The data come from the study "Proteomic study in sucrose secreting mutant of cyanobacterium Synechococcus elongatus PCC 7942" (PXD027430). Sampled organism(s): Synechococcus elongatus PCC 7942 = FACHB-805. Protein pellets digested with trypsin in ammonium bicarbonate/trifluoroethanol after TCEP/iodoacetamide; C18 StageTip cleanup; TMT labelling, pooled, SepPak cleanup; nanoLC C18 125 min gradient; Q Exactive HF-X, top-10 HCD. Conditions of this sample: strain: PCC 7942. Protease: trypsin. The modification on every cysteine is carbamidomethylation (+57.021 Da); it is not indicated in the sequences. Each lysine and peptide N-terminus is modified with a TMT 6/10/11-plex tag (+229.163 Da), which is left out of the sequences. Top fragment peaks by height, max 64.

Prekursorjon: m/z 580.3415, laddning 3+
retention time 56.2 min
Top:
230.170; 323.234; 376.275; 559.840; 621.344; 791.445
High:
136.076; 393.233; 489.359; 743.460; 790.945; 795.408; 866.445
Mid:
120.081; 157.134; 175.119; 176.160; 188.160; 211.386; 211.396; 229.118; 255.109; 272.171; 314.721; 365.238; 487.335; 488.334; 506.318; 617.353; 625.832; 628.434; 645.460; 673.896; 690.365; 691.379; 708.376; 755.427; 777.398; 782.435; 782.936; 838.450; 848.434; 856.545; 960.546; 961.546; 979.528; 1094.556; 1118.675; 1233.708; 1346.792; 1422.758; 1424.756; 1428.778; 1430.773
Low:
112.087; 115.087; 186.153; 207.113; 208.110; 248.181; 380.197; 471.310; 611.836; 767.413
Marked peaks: 230.17 = tag ion, 323.23 = y3²⁺, 559.84 = y8²⁺, 621.34 = b3, 376.28 = y1, 489.36 = y2, 393.23 = b1, 795.41 = b5, 866.45 = b6, 136.08 = imm. Y, 743.46 = y4-NH3, 673.90 = y10²⁺, 1094.56 = b8, 365.24 = a1, 628.43 = y3-NH3, 708.38 = b4, 506.32 = b2, 777.40 = b5-H2O, 617.35 = y9²⁺, 625.83 = b9²⁺, 645.46 = y3, 856.55 = y5-NH3, 838.45 = a6, 314.72 = y3-NH3²⁺, 229.12 = internal-LD, 1233.71 = y9, 1118.68 = y8, 690.37 = b4-H2O, 979.53 = b7, 1346.79 = y10, 848.43 = b6-H2O, 112.09 = imm. R-NH3, 767.41 = a5
Proposed peptide: YLDSSALDRLK (confident)
Modifications: only the fixed ones
Formula: C72[13C]8H133N17[15N]2O23
Theoretical neutral mass: 1738.0031 Da
Mass error: -0.2 ppm
Share of listed intensity explained: 70%
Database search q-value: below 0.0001
From protein: Allophycocyanin beta chain (apcB, P06113)
Protein positions: 18-28
Precursor neutral mass: 1738.003 Da
Residues whose order the peaks leave open: none